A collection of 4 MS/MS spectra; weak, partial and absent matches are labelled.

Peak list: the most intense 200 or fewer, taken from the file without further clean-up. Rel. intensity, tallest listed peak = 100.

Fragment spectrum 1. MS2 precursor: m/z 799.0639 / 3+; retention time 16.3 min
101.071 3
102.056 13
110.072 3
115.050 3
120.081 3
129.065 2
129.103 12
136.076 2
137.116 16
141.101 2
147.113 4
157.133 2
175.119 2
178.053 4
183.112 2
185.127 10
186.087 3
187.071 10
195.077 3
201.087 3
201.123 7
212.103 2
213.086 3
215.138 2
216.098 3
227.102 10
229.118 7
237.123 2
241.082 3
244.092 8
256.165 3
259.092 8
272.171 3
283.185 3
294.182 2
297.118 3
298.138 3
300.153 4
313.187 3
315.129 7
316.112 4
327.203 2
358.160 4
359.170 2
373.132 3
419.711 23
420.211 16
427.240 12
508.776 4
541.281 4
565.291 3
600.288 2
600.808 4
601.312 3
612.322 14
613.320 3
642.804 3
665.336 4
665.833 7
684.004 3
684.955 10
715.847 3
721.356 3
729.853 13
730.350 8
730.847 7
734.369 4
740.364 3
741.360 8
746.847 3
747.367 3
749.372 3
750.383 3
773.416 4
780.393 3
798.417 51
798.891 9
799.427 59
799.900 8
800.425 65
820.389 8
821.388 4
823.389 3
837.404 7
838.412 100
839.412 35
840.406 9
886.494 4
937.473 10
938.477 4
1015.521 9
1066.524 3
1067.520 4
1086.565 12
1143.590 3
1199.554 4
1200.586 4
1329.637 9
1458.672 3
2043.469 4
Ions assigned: 283.185 y3 +AGK[+8.0142] | 427.240 y5 +GS | 541.281 y6 +N | 612.322 y7 +A | 741.360 y8 +E | 838.412 y9 +P | 419.711 y9(2+) | 937.473 y10 +V | 1066.524 y11 +E | 137.116 b2(2+) +K[+8.0142]K[+8.0142] | 294.182 b5(2+) +GQE | 773.416 b7 +AD | 886.494 b8 +L | 1015.521 b9 +E | 1086.565 b10 +A | 1143.590 b11 +G | 600.808 b12(2+) +G | 1329.637 b13 +E | 665.336 b13(2+) | 1458.672 b14 +E | 729.853 b14(2+) | 820.389 y9-18 | 746.847 y16-17(2+) | 721.356 b14-17(2+) | 115.050 int GG | 129.065 int AG | 186.087 int GQ | 187.071 int AD | 201.087 int EA | 201.123 int DL-28 | 216.098 int GSA | 227.102 int PE | 229.118 int DL | 241.082 int EE-18 | 244.092 int GGE | 259.092 int EE | 297.118 int GQE-18 | 298.138 int PEA | 300.153 int ADL | 315.129 int GQE | 316.112 int EAD | 358.160 int DLE | 373.132 int GGEE | 101.071 immonium Q | 102.056 immonium E | 420.211 y9(2+) iso1 | 601.312 b12(2+) iso1 | 613.320 y7 iso1 | 730.350 b14(2+) iso1 | 730.847 b14(2+) iso2 | 821.388 y9-18 iso1 | 839.412 y9 iso1 | 938.477 y10 iso1
Match: K[+8.0142]K[+8.0142]GQEADLEAGGEEVPEANGSAGK[+8.0142] (99%)
Chemical formula: C79[13C]18H159N23[15N]6O40
Intensity explained: 57%
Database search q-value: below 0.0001
Protein match: Cell growth-regulating nucleolar protein (LYAR, Q9NX58)
Location: 224-247
Residues whose order the peaks leave open: G3-E5, A6-D7, G20-S21, A22-K24

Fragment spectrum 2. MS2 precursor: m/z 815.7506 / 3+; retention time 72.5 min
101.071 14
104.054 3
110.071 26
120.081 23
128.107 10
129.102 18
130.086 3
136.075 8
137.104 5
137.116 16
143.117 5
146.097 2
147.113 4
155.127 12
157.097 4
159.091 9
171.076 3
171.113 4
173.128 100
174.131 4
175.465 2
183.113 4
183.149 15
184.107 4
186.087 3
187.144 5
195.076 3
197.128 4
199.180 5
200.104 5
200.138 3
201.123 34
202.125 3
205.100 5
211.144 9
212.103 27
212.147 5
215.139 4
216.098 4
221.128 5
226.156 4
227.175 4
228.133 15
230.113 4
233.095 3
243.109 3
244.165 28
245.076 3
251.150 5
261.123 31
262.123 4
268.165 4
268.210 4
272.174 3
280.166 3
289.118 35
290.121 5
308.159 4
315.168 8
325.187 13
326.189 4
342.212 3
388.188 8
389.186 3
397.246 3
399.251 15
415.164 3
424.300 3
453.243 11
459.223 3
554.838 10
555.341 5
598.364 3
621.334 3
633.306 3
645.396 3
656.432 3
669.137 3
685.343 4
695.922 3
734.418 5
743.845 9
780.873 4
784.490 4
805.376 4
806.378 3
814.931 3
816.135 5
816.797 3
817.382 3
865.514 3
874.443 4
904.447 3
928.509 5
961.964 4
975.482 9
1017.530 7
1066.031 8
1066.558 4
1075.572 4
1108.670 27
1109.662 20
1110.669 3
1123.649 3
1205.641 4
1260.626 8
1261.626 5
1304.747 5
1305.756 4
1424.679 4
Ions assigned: 155.127 y1 +K[+8.0142] | 268.210 y2 +L | 399.251 y3 +M | 645.396 y5 +FV | 874.443 y7 +ND | 1260.626 y11 | 780.873 y13(2+) +HY | 1017.530 y18(2+) | 1066.031 y19(2+) +P | 201.123 b2 +SI | 315.168 b3 +N | 137.116 y1-18 | 183.113 b2-18 | 621.334 b7-18 | 173.128 a2 | 228.133 int LGG | 268.165 int PLG | 325.187 int INP | 104.054 immonium M | 110.071 immonium H | 120.081 immonium F | 136.075 immonium Y | 174.131 a2 iso1 | 202.125 b2 iso1 | 326.189 int INP iso1 | 1261.626 y11 iso1
Match: SINPLGGFVHYGEVTNDFVMLK[+8.0142] (90%)
Chemical formula: C106[13C]6H169N25[15N]2O32S
Intensity explained: 39%
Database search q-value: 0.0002
Protein match: Large ribosomal subunit protein uL3 (RPL3, P39023)
Location: 313-334
Residues whose order the peaks leave open: S1-I2, L5-V9, H10-Y11, G12-T15, N16-D17, F18-V19

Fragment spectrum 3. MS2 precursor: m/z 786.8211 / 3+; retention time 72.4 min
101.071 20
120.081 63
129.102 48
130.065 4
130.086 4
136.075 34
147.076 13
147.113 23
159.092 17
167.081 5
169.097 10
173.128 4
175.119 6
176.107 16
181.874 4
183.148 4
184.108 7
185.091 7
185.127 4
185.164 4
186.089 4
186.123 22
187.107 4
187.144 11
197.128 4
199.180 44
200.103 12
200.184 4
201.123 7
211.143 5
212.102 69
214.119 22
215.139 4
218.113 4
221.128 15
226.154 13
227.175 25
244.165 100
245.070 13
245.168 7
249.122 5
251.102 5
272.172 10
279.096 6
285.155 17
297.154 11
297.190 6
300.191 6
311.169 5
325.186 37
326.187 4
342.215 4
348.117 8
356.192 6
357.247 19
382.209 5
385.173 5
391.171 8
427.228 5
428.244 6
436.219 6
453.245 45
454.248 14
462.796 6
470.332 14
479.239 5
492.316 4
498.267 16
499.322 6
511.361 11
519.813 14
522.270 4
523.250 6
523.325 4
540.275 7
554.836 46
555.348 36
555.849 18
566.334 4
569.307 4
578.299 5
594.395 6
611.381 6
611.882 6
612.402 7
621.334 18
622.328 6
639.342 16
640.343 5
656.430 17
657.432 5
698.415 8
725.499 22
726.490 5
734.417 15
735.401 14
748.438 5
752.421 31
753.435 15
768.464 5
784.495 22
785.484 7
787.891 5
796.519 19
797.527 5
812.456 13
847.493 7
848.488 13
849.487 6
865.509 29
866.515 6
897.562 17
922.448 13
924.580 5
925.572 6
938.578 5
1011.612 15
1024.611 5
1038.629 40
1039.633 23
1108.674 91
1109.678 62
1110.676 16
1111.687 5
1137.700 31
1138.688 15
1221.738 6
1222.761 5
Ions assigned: none
Match: no confident match

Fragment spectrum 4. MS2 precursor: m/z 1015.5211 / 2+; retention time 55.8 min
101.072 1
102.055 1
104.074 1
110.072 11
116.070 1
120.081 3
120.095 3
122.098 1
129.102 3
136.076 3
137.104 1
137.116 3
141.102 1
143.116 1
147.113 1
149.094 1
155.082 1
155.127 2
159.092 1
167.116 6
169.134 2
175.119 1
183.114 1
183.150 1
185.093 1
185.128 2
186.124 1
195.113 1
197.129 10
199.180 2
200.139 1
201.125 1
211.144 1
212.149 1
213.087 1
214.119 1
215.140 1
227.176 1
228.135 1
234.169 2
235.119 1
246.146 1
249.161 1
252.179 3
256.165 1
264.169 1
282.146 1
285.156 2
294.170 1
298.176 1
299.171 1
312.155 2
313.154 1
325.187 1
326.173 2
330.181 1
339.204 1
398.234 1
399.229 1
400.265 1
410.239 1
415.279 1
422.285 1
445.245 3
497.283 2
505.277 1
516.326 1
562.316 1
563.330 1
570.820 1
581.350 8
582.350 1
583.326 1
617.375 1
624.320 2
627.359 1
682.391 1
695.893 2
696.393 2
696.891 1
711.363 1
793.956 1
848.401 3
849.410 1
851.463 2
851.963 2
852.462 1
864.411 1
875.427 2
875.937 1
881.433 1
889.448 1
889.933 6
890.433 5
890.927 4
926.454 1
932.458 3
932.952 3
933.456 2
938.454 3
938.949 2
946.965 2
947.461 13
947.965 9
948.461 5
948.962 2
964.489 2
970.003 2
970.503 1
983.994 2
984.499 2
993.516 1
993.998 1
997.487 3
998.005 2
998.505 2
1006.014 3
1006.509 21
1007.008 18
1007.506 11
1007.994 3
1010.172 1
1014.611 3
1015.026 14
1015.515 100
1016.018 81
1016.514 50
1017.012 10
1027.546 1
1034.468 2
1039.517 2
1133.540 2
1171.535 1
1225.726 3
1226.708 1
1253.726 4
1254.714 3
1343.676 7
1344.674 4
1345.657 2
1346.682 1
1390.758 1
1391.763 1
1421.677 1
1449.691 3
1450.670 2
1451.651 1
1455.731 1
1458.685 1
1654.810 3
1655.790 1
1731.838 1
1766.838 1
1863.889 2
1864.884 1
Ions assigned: none
Match: no peptide assigned

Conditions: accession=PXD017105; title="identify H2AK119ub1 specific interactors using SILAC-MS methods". The sample comes from Homo sapiens. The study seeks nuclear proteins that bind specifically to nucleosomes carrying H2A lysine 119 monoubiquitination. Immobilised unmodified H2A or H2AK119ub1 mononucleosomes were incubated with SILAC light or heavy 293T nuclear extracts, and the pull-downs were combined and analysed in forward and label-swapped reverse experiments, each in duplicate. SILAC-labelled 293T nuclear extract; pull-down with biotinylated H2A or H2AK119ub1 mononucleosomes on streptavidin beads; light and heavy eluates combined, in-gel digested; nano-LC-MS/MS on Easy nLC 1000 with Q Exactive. For digestion, trypsin was used. Instrument used: Q Exactive. Fragmentation used: HCD.